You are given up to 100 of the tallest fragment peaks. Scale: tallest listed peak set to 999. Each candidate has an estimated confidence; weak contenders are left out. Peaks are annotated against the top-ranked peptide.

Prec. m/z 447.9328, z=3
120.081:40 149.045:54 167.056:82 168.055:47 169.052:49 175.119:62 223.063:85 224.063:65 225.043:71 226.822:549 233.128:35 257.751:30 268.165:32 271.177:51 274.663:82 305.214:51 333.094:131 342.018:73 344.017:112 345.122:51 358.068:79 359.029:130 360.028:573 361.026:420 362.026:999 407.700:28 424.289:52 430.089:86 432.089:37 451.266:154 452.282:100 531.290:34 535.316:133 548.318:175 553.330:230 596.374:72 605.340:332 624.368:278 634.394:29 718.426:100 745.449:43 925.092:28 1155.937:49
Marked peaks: [(605.340, "y5"), (624.368, "b3"), (553.330, "b2"), (548.318, "y4"), (451.266, "y3"), (535.316, "b2-H2O"), (718.426, "y6"), (452.282, "b1"), (274.663, "y4²⁺"), (596.374, "a3"), (175.119, "y1"), (424.289, "a1"), (271.177, "y2-NH3"), (305.214, "tag ion"), (120.081, "immonium F"), (531.290, "y4-NH3"), (268.165, "int. LGP")]
Best match: [+304.2071]-FTALGPYIR
How sure: 99%
Next best: nothing close
Chemical formula: C58[13C]7H101N13[15N]2O15 | Calculated monoisotopic mass: 1340.7777 Da | Mass error: -0.8 ppm | Backbone bonds with an ion: 7 of 8 | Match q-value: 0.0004 | Neutral mass: 1340.777 Da | Order taken from the database: Y7-I8

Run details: Proteins were cut into peptides with trypsin. MS instrument: Orbitrap Fusion Lumos.